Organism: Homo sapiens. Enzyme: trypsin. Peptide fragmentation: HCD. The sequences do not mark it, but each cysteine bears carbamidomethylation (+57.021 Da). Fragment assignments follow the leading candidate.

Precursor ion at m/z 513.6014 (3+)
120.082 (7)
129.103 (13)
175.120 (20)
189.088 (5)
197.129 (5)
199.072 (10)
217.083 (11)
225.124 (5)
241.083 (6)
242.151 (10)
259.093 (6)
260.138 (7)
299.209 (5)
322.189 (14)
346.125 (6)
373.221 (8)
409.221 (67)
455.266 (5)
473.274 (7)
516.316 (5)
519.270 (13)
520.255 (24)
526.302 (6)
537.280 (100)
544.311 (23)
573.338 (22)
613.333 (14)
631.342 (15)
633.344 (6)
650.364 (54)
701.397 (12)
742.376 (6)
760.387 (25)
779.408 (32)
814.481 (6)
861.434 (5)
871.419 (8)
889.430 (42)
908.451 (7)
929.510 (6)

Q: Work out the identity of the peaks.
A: y1 +R = 175.120, y2 +F = 322.189, y3 +S = 409.221, y4 +Q = 537.280, y5 +L = 650.364, y6 +E = 779.408, y7 +E = 908.451, b3 +KVA = 299.209, b5 +SS = 473.274, b6 +A = 544.311, b7 +S = 631.342, b8 +E = 760.387, b9 +E = 889.430, y4-H2O = 519.270, y4-NH3 = 520.255, y4-H2O²⁺ = 260.138, y5-NH3 = 633.344, b5-H2O = 455.266, b6-H2O = 526.302, b7-H2O = 613.333, b8-H2O = 742.376, b9-H2O = 871.419, a6 = 516.316, a9 = 861.434, internal SE-CO = 189.088, internal SE-H2O = 199.072, internal SE = 217.083, internal EE-H2O = 241.083, internal LQ = 242.151, internal EE = 259.093, internal SEE = 346.125, imm. F = 120.082

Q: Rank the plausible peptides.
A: KVASSASEELQSFR (near certain, 99%)

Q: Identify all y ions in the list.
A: y1, y2, y3, y4, y5, y6 and y7.

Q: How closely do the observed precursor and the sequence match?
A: theoretical_mz=513.5985; error=+5.7 ppm.

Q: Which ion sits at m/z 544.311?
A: m/z 544.311 represents b6, namely the first 6 residues (KVASSA), charge 1+.

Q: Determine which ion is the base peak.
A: What appears at m/z 537.280 is y4, namely the last 4 residues (QSFR), charge 1+.